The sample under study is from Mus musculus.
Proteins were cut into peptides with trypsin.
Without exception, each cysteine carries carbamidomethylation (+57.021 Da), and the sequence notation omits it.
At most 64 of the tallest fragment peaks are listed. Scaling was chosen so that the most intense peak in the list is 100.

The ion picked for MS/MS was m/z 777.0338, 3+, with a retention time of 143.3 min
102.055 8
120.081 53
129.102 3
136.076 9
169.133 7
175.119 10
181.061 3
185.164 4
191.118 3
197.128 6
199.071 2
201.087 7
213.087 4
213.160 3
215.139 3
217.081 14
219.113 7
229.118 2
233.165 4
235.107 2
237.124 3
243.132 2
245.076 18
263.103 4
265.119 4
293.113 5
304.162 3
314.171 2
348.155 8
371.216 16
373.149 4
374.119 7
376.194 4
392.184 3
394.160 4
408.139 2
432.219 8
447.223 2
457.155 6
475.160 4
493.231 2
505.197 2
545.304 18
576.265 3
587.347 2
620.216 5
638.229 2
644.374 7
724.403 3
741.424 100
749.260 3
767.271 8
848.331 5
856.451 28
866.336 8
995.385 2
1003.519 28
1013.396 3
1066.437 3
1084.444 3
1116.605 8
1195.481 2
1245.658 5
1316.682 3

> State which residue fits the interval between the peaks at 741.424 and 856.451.
Peak-to-peak difference 115.027; matches aspartate (D), residue mass 115.027.

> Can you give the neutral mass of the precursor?
M = (m/z − 1.00728) × 3 = 2328.080 Da.

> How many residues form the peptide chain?
19 residues long.

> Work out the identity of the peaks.
y1 +R (175.12); y2 +E (304.16); y3 +Q (432.22); y4 +I (545.30); y5 +V (644.37); y6 +P (741.42); y6++ (371.22); y7 +D (856.45); y8 +F (1003.52); y9 +L (1116.61); y10 +E (1245.66); y11 +A (1316.68); b2 +DE (245.08); b3 +E (374.12); b5 +TY (638.23); b6 +E (767.27); b7 +V (866.34); b9 +FA (1084.44); y6-NH3 (724.40); b4-H2O (457.16); b5-H2O (620.22); b6-H2O (749.26); b7-H2O (848.33); b9-H2O (1066.44); b10-H2O (1195.48); a2 (217.08); int. PV-CO (169.13); int. VI-CO (185.16); int. FA-CO (191.12); int. PV (197.13); int. AE (201.09); int. DP (213.09); int. VI (213.16); int. EL-CO (215.14); int. FA (219.11); int. EV (229.12); int. FD-CO (235.11); int. TY-CO (237.12); int. EL (243.13); int. FD (263.10); int. TY (265.12); int. YE (293.11); int. AEL (314.17); int. FAE (348.16); int. YEV (392.18); int. ETY (394.16); int. EVFA (447.22); int. TYEV (493.23); imm(E) (102.06); imm(F) (120.08); imm(Y) (136.08)

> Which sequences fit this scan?
  DEETYEVFAELFDPVIQER	99%